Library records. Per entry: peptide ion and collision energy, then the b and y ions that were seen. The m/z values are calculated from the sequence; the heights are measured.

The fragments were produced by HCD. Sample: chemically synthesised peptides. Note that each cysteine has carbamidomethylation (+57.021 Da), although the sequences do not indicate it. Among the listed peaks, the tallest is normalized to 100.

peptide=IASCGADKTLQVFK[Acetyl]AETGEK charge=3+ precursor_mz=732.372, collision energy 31
> 147.113=28 = y1+
> 185.128=54 = b2+
> 272.160=6 = b3+
> 333.177=16 = y3+
> 434.225=45 = y4+
> 476.243=19 = y8++
> 563.267=24 = y5+
> 573.285=8 = b11++
> 634.304=71 = y6+
> 760.920=15 = y13++
> 804.410=66 = y7+
> 818.433=7 = y14++
> 882.462=71 = y16++
> 904.419=19 = b9+
> 951.478=95 = y8+
> 962.478=34 = y17++
> 1005.994=100 = y18++
> 1017.503=15 = b10+
> 1041.512=56 = y19++
> 1050.547=49 = y9+
> 1145.562=13 = b11+
> 1178.605=33 = y10+
> 1291.689=15 = y11+
> 1392.737=17 = y12+

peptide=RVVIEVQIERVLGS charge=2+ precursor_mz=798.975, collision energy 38
> 106.050=20 = y1+
> 355.245=27 = b3+
> 531.325=47 = y5+
> 597.372=100 = b5+
> 611.867=67 = b10++
> 696.440=47 = b6+
> 746.454=40 = b13++
> 824.499=87 = b7+
> 1000.579=53 = y9+
> 1066.625=33 = b9+
> 1129.621=53 = y10+
> 1242.705=33 = y11+
> 1341.774=33 = y12+
> 1440.842=33 = y13+

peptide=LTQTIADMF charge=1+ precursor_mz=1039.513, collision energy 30
> 215.139=39 = b2+
> 297.127=16 = y2+
> 343.198=41 = b3+
> 444.245=100 = b4+
> 557.329=14 = b5+
> 628.366=7 = b6+
> 874.434=4 = b8+

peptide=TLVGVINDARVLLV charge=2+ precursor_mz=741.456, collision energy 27
> 118.086=3 = y1+
> 215.139=100 = b2+
> 231.170=33 = y2+
> 314.207=25 = b3+
> 344.254=3 = y3+
> 371.229=36 = b4+
> 470.297=31 = b5+
> 506.811=2 = y9++
> 520.298=37 = b10++
> 556.345=2 = y10++
> 569.833=55 = b11++
> 583.381=8 = b6+
> 599.424=7 = y5+
> 626.375=14 = b12++
> 634.390=12 = y12++
> 670.461=16 = y6+
> 682.917=4 = b13++
> 785.488=11 = y7+
> 812.451=2 = b8+
> 883.488=1 = b9+
> 899.531=50 = y8+
> 1012.615=78 = y9+
> 1039.589=7 = b10+
> 1111.683=12 = y10+
> 1138.658=18 = b11+
> 1168.705=63 = y11+
> 1251.742=24 = b12+
> 1267.773=22 = y12+
> 1364.826=2 = b13+

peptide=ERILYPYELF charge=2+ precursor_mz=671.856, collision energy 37
> 166.086=40 = y1+
> 279.170=27 = y2+
> 286.151=9 = b2+
> 338.195=3 = b5++
> 386.721=10 = b6++
> 399.235=6 = b3+
> 512.319=25 = b4+
> 668.329=2 = y5+
> 675.382=100 = b5+
> 772.435=5 = b6+
> 935.499=39 = b7+
> 1064.541=93 = b8+
> 1177.625=3 = b9+

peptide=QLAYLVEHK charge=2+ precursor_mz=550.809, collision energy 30
> 147.113=16 = y1+
> 242.150=26 = b2+
> 284.172=55 = y2+
> 313.187=21 = b3+
> 394.719=20 = y6++
> 413.214=30 = y3+
> 430.237=20 = y7++
> 476.250=3 = b4+
> 477.756=12 = b8++
> 486.779=4 = y8++
> 512.283=58 = y4+
> 625.367=77 = y5+
> 788.430=55 = y6+
> 859.467=100 = y7+
> 954.504=6 = b8+
> 972.551=9 = y8+

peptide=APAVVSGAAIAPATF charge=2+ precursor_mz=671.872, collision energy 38
> 166.086=60 = y1+
> 169.097=100 = b2+
> 240.134=35 = b3+
> 267.134=74 = y2+
> 338.171=4 = y3+
> 339.203=31 = b4+
> 435.224=31 = y4+
> 438.271=19 = b5+
> 506.261=4 = y5+
> 525.303=4 = b6+
> 582.325=14 = b7+
> 653.362=37 = b8+
> 724.399=47 = b9+
> 837.483=17 = b10+
> 908.520=8 = b11+

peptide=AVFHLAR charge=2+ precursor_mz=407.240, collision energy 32
> 171.113=25 = b2+
> 175.119=29 = y1+
> 246.156=21 = y2+
> 248.653=100 = y4++
> 322.187=47 = y5++
> 359.240=67 = y3+
> 371.722=8 = y6++
> 455.240=3 = b4+
> 496.299=75 = y4+
> 643.367=98 = y5+
> 742.436=4 = y6+

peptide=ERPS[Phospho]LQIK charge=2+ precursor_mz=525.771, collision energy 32
> 147.113=100 = y1+
> 260.197=41 = y2+
> 286.151=28 = b2+
> 501.340=7 = y4+
> 791.345=47 = b6+
> 904.429=11 = b7+

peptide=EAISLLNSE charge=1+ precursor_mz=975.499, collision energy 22
> 201.087=2 = b2+
> 235.092=2 = y2+
> 314.171=9 = b3+
> 349.135=9 = y3+
> 401.203=20 = b4+
> 462.219=28 = y4+
> 514.287=89 = b5+
> 575.304=28 = y5+
> 627.371=100 = b6+
> 662.336=43 = y6+
> 741.414=48 = b7+
> 775.420=18 = y7+
> 828.446=50 = b8+

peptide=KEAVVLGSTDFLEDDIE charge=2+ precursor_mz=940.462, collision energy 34
> 148.060=44 = y1+
> 258.145=40 = b2+
> 261.145=70 = y2+
> 329.182=23 = b3+
> 428.250=80 = b4+
> 491.198=7 = y4+
> 500.769=15 = b10++
> 527.319=96 = b5+
> 574.303=10 = b11++
> 620.241=19 = y5+
> 630.845=4 = b12++
> 640.403=100 = b6+
> 695.367=2 = b13++
> 697.424=22 = b7+
> 784.456=23 = b8+
> 885.504=7 = b9+
> 1000.531=58 = b10+
> 1147.599=61 = b11+
> 1260.683=27 = b12+
> 1389.726=6 = b13+